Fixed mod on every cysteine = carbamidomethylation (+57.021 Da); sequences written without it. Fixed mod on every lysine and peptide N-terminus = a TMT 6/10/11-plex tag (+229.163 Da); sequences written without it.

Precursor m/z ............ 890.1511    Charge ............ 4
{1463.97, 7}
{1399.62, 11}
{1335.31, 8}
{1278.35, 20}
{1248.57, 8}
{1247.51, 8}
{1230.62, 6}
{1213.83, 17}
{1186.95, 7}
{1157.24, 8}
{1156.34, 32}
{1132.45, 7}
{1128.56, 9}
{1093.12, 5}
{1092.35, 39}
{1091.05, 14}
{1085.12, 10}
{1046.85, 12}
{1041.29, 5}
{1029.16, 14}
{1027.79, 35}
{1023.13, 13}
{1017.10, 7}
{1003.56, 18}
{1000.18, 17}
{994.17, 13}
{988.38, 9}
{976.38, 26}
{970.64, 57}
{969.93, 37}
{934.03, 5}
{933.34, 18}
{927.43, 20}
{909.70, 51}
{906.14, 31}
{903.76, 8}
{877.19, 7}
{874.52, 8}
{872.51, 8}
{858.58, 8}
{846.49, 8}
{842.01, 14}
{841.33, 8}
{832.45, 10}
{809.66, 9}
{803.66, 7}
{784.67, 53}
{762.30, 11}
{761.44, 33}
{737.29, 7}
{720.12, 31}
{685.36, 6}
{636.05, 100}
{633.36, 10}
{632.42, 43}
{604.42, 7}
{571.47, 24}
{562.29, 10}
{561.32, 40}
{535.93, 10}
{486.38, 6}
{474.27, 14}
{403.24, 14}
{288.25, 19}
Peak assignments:
m/z 288.25: y2 +LR
m/z 403.24: y3 +D
m/z 474.27: y4 +A
m/z 561.32: y5 +S
m/z 632.42: y6 +A
m/z 761.44: y7 +E
m/z 832.45: y8 +A
m/z 1003.56: y10 +NG
m/z 1132.45: y11 +E
m/z 1247.51: y12 +D
m/z 874.52: y16++
m/z 737.29: b5
m/z 486.38: b7++ +PH
m/z 535.93: b8++ +V
m/z 571.47: b9++ +A
m/z 636.05: b10++ +E
m/z 720.12: b12++ +PA
m/z 784.67: b13++ +E
m/z 841.33: b14++ +N
m/z 906.14: b15++ +E
m/z 969.93: b16++ +Q
m/z 1027.79: b17++ +D
m/z 1092.35: b18++ +E
m/z 1156.34: b19++ +Q
m/z 1213.83: b20++ +D
m/z 1278.35: b21++ +E
m/z 1335.31: b22++ +N
m/z 1463.97: b25++ +GAE
m/z 872.51: y9-NH3
m/z 1230.62: y12-NH3
m/z 562.29: y5 13C
m/z 633.36: y6 13C
m/z 762.30: y7 13C
m/z 1248.57: y12 13C
Candidate sequences:
  TAM[Oxidation]STPHVAEPAENEQDEQDENGAEASADLR (prob. 99%)
PTMs: oxidation on M3; Theoretical neutral mass: 3556.5699 Da; Error: +1.5 ppm; Share of listed intensity explained: 65%; Backbone bonds with an ion: 23 of 30; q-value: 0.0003; Order taken from the database: T1-T5, P6-H7, P11-A12, L30-R31

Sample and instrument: Sampled organism(s): Homo sapiens. The digest was prepared with trypsin. Peptides were fragmented with CID and the spectra were recorded on Orbitrap Fusion Lumos. Fragment tolerance: 0.5 m/z.